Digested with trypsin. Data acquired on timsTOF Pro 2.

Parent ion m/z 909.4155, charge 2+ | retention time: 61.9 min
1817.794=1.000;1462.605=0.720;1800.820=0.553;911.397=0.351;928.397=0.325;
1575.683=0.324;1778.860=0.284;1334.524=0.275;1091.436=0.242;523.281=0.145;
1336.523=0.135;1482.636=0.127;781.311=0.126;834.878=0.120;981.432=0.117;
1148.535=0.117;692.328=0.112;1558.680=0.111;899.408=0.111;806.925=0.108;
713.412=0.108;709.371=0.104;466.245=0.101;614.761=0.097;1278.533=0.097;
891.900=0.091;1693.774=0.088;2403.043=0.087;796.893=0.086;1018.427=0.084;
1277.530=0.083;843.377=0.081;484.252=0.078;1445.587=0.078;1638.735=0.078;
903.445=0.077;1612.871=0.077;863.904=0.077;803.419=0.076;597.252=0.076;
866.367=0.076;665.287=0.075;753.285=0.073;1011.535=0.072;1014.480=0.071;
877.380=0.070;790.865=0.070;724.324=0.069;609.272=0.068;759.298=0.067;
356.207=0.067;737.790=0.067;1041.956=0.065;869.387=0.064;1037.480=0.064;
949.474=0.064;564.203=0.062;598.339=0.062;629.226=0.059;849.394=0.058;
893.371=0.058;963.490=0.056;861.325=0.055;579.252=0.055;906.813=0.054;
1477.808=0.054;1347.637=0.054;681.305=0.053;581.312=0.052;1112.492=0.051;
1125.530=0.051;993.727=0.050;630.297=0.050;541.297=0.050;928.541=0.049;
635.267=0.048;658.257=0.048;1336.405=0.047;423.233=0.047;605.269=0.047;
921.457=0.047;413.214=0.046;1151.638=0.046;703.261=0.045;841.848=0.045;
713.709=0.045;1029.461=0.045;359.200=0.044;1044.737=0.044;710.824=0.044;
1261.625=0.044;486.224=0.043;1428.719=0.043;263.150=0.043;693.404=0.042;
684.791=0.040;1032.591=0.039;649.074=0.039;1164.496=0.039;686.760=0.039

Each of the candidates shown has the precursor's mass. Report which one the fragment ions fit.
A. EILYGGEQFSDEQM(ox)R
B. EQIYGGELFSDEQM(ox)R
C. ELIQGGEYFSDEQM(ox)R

C
Matched ions (b and y): 6 for A, 5 for B and 10 for C.

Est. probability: 90%
Matched peaks: {"523.281": "b5-H2O", "541.297": "b5", "579.252": "y4", "781.311": "y6", "928.397": "y7", "1037.480": "b9", "1091.436": "y8", "1277.530": "y10", "1278.533": "y10 iso1", "1334.524": "y11", "1445.587": "y12-NH3", "1462.605": "y12", "1575.683": "y13", "1817.794": "precursor"}